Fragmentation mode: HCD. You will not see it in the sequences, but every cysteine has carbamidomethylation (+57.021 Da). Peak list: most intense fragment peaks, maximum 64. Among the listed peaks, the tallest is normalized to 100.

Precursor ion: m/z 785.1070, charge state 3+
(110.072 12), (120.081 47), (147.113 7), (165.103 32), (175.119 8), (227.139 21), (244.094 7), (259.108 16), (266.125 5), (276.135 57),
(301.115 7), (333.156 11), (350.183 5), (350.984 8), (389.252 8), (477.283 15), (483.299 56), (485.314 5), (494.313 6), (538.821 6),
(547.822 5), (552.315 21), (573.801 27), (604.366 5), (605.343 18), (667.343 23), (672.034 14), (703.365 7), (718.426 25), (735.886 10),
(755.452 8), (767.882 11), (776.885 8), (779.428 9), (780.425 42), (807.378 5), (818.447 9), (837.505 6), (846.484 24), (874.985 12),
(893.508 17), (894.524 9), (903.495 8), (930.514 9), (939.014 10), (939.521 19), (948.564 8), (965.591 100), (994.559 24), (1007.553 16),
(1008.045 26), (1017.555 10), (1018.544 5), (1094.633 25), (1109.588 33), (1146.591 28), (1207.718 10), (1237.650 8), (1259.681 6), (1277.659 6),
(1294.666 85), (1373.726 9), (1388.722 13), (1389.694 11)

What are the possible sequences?
[Acetyl]-ALLHQIQGNELEPLNRPQLK [firm]

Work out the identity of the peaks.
[(965.591, "y8"), (483.299, "y8++"), (1146.591, "b10"), (573.801, "b10++"), (718.426, "b6"), (1094.633, "y9"), (846.484, "b7"), (227.139, "b2"), (939.521, "y16++ iso1"), (605.343, "b5"), (1007.553, "y17++"), (477.283, "b4"), (672.034, "y17+++"), (1388.722, "b12"), (874.985, "y15++"), (110.072, "immonium H"), (939.014, "y16++"), (1017.555, "b9"), (1207.718, "y10"), (930.514, "y16-NH3++"), (818.447, "y14++"), (779.428, "parent-NH3+++"), (755.452, "y6"), (948.564, "y8-NH3"), (147.113, "y1"), (301.115, "int GNE"), (244.094, "int NE"), (1259.681, "b11"), (538.821, "y9-H2O++"), (485.314, "y4"), (266.125, "int HQ"), (547.822, "y9++"), (604.366, "y10++")]